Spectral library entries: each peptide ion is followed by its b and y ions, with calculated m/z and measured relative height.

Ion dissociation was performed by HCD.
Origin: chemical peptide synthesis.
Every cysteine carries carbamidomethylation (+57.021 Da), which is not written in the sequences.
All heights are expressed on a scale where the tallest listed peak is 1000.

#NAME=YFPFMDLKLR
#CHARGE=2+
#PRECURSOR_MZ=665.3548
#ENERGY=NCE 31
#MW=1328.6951
M/Z	RelativeIntensity	Ion
1019.571	844	y_8
922.518	258	y_7
775.449	350	y_6
644.409	152	y_5
583.823	52	y_9 2+
529.382	53	y_4
510.289	1000	y_8 2+
461.763	125	y_7 2+
416.298	36	y_3
388.228	40	y_6 2+
311.139	48	b_2
288.203	32	y_2
175.119	90	y_1

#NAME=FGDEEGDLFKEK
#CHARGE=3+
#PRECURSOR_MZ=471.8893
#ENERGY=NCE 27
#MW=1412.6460
M/Z	RelativeIntensity	Ion
1094.536	11	y_9
965.494	50	y_8
863.342	13	b_8
836.451	131	y_7
779.430	31	y_6
750.258	53	b_7
633.796	1000	y_11 2+
605.285	321	y_10 2+
578.209	11	b_5
551.319	125	y_4
547.772	120	y_9 2+
483.251	75	y_8 2+
449.167	29	b_4
418.729	69	y_7 2+
404.250	50	y_3
390.219	12	y_6 2+
332.705	58	y_5 2+
320.124	53	b_3
276.155	42	y_2
205.097	122	b_2
147.113	91	y_1

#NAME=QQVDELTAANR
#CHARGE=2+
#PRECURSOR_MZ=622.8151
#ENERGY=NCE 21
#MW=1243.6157
M/Z	RelativeIntensity	Ion
1116.564	16	y_10
988.506	424	y_9
956.468	16	b_9
889.437	588	y_8
885.431	7	b_8
814.394	27	b_7
774.410	237	y_7
713.346	42	b_6
645.368	628	y_6
600.262	39	b_5
558.786	30	y_10 2+
532.284	1000	y_5
494.757	138	y_9 2+
471.220	20	b_4
445.222	5	y_8 2+
431.236	539	y_4
387.709	6	y_7 2+
360.199	346	y_3
356.193	123	b_3
289.162	219	y_2
257.124	312	b_2
175.119	62	y_1

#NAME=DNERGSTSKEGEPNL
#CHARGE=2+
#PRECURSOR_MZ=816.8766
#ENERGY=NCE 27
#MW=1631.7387
M/Z	RelativeIntensity	Ion
1290.556	470	b_12
1161.513	36	b_11
1118.532	20	y_11
1104.492	119	b_10
975.449	118	b_9
873.431	23	y_8
847.354	62	b_8
786.399	38	y_7
760.322	315	b_7
759.363	347	y_14 2+
751.329	197	b_14 2+
702.342	17	y_13 2+
694.308	117	b_13 2+
659.274	29	b_6
658.304	32	y_6
645.781	149	b_12 2+
637.820	47	y_12 2+
581.260	20	b_11 2+
552.749	24	b_10 2+
529.262	20	y_5
515.221	32	b_4
472.240	17	y_4
343.198	1000	y_3
246.145	63	y_2

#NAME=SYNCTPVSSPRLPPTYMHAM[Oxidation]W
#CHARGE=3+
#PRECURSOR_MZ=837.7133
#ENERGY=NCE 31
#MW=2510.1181
M/Z	RelativeIntensity	Ion
1149.486	113	y_9
1131.019	142	y_19 2+
1073.997	172	y_18 2+
993.982	250	y_17 2+
943.458	1000	y_16 2+
845.397	184	y_14 2+
829.404	144	b_15 2+
758.365	101	y_12 2+
691.269	53	y_5
560.229	129	y_4
525.176	50	b_4
423.170	37	y_3
365.146	127	b_3
352.133	49	y_2
251.103	331	b_2
205.097	32	y_1

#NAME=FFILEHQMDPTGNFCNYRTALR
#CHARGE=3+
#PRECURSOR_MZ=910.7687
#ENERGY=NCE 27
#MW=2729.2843
M/Z	RelativeIntensity	Ion
1569.759	43	y_13
1218.581	59	y_20 2+
1162.039	146	y_19 2+
1161.540	175	b_9
1105.497	204	y_18 2+
1040.976	274	y_17 2+
972.446	176	y_16 2+
915.472	35	b_7
908.417	212	y_15 2+
842.897	56	y_14 2+
785.383	1000	y_13 2+
650.355	58	b_5
408.228	151	b_3
295.144	248	b_2
175.119	117	y_1